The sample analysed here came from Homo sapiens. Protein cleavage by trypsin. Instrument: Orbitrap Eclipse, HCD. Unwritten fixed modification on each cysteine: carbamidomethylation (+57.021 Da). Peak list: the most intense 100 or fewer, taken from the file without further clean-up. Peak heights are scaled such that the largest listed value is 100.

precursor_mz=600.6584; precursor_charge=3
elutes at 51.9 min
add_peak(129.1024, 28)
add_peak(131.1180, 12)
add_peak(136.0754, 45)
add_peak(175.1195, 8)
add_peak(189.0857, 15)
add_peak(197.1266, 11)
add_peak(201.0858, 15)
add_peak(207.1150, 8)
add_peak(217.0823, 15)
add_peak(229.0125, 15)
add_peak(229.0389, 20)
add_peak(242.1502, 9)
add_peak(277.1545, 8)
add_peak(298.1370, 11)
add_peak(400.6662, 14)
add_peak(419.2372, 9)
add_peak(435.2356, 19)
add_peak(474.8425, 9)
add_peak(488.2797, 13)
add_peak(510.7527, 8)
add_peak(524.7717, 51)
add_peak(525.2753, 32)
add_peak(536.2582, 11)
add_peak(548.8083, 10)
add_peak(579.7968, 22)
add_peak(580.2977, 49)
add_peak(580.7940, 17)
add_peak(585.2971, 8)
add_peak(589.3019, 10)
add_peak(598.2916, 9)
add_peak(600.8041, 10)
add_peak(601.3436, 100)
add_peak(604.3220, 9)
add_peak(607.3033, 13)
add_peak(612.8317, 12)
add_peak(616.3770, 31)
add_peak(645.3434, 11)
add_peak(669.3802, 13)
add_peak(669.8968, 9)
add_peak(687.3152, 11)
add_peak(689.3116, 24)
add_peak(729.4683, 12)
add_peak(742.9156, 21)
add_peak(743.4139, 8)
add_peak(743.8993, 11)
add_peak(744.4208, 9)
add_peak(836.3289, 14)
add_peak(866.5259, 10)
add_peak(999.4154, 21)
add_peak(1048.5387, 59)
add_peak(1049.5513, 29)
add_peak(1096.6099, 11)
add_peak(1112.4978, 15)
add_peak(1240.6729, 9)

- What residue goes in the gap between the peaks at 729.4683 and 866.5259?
  Measured gap 137.0576 versus residue mass 137.0589: a match to histidine (H).

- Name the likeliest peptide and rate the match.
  {"DTVFLKDN(deam)HLAIERK": "95%"}

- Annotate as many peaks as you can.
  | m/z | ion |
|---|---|
| 616.3770 | y5 |
| 729.4683 | y6 |
| 866.5259 | y7 |
| 612.8317 | y10 2+ |
| 669.3802 | y11 2+ |
| 742.9156 | y12 2+ |
| 217.0823 | b2 |
| 536.2582 | b9 2+ |
| 129.1024 | y1-H2O |
| 604.3220 | y10-NH3 2+ |
| 298.1370 | b3-H2O |
| 189.0857 | a2 |
| 743.4139 | y12 2+ M+1 |

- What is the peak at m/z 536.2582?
  The ion at m/z 536.2582 is b9 2+, corresponding to the first 9 residues (DTVFLKDNH), charge 2+.

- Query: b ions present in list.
  b2 and b9.

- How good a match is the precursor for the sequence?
  Error -2.4 ppm vs. calculated m/z 600.6599.